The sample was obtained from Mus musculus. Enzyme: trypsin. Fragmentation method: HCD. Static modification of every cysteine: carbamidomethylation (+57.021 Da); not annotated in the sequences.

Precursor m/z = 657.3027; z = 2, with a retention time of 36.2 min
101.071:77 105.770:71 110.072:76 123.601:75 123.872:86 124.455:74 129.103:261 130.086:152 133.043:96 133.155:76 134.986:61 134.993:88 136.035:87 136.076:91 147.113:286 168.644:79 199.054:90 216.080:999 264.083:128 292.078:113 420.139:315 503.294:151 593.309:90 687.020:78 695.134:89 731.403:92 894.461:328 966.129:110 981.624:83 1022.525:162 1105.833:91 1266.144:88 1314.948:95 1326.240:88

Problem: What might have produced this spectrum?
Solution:
1. CMQYLDRAEK (99%)

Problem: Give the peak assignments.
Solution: 101.071 [Imm-Q] | 129.103 [y1-H2O] | 130.086 [y1-NH3] | 133.043 [a1] | 136.076 [Imm-Y] | 147.113 [y1] | 264.083 [a2] | 292.078 [b2] | 420.139 [b3] | 503.294 [y4] | 731.403 [y6] | 894.461 [y7] | 1022.525 [y8]

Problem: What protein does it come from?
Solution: Vacuolar protein sorting-associated protein 4A (Vps4a, Q8VEJ9), residues 60 to 69.